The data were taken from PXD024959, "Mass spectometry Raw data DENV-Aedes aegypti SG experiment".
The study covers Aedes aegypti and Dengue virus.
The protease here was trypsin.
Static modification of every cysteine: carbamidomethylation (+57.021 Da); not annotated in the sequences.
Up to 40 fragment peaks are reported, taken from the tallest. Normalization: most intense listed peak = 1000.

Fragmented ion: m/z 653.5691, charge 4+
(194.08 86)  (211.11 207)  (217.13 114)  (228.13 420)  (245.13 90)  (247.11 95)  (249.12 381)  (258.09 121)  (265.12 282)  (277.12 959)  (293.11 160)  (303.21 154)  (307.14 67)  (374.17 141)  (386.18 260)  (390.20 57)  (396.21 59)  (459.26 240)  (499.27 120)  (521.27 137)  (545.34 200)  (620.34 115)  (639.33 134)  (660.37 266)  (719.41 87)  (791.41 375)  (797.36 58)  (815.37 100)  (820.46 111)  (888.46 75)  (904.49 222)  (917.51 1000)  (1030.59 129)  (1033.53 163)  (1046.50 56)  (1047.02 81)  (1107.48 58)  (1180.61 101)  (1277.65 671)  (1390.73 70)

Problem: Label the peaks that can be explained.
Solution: {"y_2": 303.21, "y_4": 545.34, "y_5": 660.37, "y_6": 791.41, "y_6++": 396.21, "y_7": 904.49, "y_8": 1033.53, "y_9": 1180.61, "y_10": 1277.65, "y_10++": 639.33, "y_11": 1390.73, "y_14++": 888.46, "b_2": 228.13, "b_2-NH3": 211.11, "b_3-NH3": 374.17, "internal-PF-CO": 217.13, "internal-PF": 245.13, "internal-FE-CO": 249.12, "internal-PC": 258.09, "internal-YE-CO": 265.12, "internal-FE": 277.12, "internal-YE": 293.11, "internal-PCK": 386.18, "internal-FEI": 390.20, "internal-PCKI": 499.27}

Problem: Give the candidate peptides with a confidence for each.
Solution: VQYEGDGSPCKIPFEIMDLEKR 99%

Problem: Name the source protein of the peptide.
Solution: Genome polyprotein (A0A1S6Q9R3, Dengue virus), residues 604 to 625; number of other genes with the same peptide: 320.

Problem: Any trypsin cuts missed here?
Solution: The missed-cleavage count is 2, with no cut after K11 and K21.